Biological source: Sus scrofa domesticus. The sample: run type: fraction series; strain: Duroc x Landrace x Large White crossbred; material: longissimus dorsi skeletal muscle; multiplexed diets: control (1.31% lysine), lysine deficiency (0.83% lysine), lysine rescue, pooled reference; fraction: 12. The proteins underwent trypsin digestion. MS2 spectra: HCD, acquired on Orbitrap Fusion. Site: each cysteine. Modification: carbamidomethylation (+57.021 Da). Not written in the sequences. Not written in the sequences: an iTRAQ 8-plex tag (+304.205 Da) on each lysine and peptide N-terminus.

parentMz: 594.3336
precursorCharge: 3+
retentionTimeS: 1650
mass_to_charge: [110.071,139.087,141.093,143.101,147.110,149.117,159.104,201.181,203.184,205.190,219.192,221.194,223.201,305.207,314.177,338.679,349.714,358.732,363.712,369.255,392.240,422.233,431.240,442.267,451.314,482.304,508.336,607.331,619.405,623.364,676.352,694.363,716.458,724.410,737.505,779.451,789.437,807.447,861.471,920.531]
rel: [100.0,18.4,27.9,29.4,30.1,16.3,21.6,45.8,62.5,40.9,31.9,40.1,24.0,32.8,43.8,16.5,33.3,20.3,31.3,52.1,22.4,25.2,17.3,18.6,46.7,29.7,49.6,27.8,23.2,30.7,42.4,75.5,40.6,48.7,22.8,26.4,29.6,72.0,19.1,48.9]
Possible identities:
#1 SSQSLLHTDGK (99%)
Precursor error: -8.4 ppm
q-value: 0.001
Residues whose order the peaks leave open: S2-Q3
Fragment matches: {"110.071": "imm. H", "694.363": "b4", "807.447": "b5", "508.336": "y2", "920.531": "b6", "724.410": "y4", "451.314": "y1", "676.352": "b4-H2O", "623.364": "y3", "789.437": "b5-H2O", "607.331": "b3", "779.451": "a5", "422.233": "y5-H2O++", "392.240": "b1", "861.471": "y5", "431.240": "y5++"}